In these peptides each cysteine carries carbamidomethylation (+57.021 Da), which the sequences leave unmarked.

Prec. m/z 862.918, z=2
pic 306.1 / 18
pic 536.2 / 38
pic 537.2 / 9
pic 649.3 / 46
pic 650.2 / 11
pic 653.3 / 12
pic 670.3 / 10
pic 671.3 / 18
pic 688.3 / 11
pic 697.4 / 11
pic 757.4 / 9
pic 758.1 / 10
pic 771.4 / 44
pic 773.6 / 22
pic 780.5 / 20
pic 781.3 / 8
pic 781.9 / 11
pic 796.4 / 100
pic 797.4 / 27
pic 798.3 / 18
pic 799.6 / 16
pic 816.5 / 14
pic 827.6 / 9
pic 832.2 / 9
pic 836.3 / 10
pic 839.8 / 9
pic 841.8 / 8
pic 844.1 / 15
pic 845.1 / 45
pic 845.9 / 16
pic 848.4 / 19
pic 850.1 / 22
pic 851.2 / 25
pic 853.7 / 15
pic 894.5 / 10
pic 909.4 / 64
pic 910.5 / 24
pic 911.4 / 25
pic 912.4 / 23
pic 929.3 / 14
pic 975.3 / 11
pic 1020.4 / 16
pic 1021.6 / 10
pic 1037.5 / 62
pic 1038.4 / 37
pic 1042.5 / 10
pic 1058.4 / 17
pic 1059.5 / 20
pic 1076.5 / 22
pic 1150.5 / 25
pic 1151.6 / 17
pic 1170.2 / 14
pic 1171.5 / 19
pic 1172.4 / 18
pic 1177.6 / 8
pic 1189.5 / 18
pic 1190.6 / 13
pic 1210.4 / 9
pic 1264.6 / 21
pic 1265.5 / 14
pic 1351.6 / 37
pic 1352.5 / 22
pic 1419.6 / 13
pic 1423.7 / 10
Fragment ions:
* 306.1 = y2
* 536.2 = y4
* 537.2 = y4 M+1
* 649.3 = y5
* 650.2 = y5 M+1
* 670.3 = b8-H2O
* 671.3 = b8-NH3
* 688.3 = b8
* 796.4 = y6
* 797.4 = y6 M+1
* 909.4 = y7
* 910.5 = y7 M+1
* 911.4 = b10-H2O
* 929.3 = b10
* 1020.4 = y8-NH3
* 1037.5 = y8
* 1038.4 = y8 M+1
* 1058.4 = b11-H2O
* 1059.5 = b11-NH3
* 1076.5 = b11
* 1150.5 = y9
* 1151.6 = y9 M+1
* 1171.5 = b12-H2O
* 1189.5 = b12
* 1190.6 = b12 M+1
* 1264.6 = y10
* 1265.5 = y10 M+1
* 1351.6 = y11
* 1352.5 = y11 M+1
* 1419.6 = b14
Candidate peptides:
- GGTSASNLQLFIDDMR (prob. 99%)
Elemental formula: C72H117N21O26S; Calculated mass: 1723.8199 Da; Backbone bonds with an ion: 9 of 15; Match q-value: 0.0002; Source protein: Glycosyltransferase (KP509_26G062800, A0A8T2RLB1); Species: Ceratopteris richardii; Observed mass: 1723.821 Da

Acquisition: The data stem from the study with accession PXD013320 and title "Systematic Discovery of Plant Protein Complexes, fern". Organism: Ceratopteris richardii. Sample details: run type: fraction series; material: frond extract; extract: native extract, size exclusion chromatography. Digestion was done with trypsin. Which instrument? Orbitrap Fusion. Expect fragment mass errors of up to 0.5 m/z.